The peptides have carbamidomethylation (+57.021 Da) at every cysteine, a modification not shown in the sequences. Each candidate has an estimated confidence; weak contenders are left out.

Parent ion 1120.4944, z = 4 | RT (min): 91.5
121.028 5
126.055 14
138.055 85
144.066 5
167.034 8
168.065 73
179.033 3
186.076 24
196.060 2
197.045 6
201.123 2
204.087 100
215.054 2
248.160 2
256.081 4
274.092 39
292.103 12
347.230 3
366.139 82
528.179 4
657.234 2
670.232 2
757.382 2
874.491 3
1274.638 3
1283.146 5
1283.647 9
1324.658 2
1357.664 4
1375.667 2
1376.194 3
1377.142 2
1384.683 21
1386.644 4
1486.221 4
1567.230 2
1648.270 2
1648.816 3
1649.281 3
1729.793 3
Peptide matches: no peptide assigned
Observed mass: 4477.948 Da

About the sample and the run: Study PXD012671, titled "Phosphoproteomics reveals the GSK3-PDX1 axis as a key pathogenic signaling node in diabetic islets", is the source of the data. The study's record names Homo sapiens and Mus musculus. Digestion enzyme: trypsin. For these measurements the instrument was Q Exactive and fragmentation was done by HCD.